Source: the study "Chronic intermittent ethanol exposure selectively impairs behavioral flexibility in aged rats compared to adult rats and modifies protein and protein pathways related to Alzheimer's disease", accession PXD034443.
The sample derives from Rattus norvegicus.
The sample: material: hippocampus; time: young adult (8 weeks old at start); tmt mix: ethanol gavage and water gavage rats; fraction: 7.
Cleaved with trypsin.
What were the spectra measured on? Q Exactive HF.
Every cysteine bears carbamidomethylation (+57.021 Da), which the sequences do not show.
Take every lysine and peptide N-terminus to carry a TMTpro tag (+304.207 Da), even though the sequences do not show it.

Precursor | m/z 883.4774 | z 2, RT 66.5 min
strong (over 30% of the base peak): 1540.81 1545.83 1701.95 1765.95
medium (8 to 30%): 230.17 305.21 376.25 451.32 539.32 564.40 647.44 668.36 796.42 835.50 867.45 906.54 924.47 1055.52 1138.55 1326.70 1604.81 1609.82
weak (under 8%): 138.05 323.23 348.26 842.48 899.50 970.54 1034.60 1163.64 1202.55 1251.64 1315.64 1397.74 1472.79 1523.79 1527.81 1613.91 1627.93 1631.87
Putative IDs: {"AYEQAGMM(ox)LK": "98%"}
Chemical formula: C65[13C]14H130N14[15N]4O22S2
Calculated monoisotopic mass: 1764.9400 Da
Precursor mass error: +0.2 ppm
Intensity explained: 49%
Precursor neutral mass: 1764.940 Da
Residues the ladder does not order: none
Peak identities:
451.32  y1
564.40  y2
842.48  y4
899.50  y5
970.54  y6
376.25  b1
539.32  b2
668.36  b3
796.42  b4
867.45  b5
924.47  b6
1055.52  b7
1202.55  b8
1315.64  b9
647.44  y3-CH4SO
835.50  y5-CH4SO
906.54  y6-CH4SO
1034.60  y7-CH4SO
1163.64  y8-CH4SO
1326.70  y9-CH4SO
1138.55  b8-CH4SO
1251.64  b9-CH4SO
348.26  a1
1765.95  parent
305.21  cleaved tag